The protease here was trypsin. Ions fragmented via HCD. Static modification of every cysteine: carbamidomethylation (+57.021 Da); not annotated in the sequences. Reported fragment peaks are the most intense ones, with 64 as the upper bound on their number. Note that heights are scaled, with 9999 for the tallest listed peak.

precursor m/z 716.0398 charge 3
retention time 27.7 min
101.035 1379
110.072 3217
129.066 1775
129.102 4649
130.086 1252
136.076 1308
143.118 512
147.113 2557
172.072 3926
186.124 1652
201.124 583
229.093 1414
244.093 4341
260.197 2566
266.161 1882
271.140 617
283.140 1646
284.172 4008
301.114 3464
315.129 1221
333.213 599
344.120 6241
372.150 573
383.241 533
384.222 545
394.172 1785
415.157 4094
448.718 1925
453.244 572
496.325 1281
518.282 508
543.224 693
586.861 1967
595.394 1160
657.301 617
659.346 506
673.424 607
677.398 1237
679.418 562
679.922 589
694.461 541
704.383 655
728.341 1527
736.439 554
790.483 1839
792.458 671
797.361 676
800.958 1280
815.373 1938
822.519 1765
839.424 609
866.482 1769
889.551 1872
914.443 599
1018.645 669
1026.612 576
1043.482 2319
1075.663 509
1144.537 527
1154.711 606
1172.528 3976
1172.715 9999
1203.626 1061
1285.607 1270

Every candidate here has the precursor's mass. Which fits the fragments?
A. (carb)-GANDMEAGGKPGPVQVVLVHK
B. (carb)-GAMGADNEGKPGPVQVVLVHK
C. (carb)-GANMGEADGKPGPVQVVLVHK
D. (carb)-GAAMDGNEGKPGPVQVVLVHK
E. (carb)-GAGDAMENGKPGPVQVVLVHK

(carb)-GAGDAMENGKPGPVQVVLVHK, choice E. Matched b and y ions stand at 14 for A, 15 for B, 14 for C, 15 for D and 20 for E.

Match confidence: 0.90
Assigned peaks: 101.035 b1 | 110.072 imm(H) | 129.066 AG internal | 129.102 y1-H2O | 130.086 y1-NH3 | 147.113 y1 | 172.072 b2 | 186.124 GK internal | 229.093 b3 | 244.093 EN internal | 266.161 y2-H2O | 284.172 y2 | 301.114 ENG internal | 315.129 AGDA internal | 344.120 b4 | 383.241 y3 | 415.157 b5 | 496.325 y4 | 586.861 y11(2+) | 595.394 y5 | 679.418 y13(2+) | 679.922 y13(2+) isotope | 694.461 y6 | 736.439 y14(2+) | 800.958 y15(2+) | 822.519 y7 | 866.482 y16(2+) | 1018.645 y9 | 1075.663 y10 | 1172.715 y11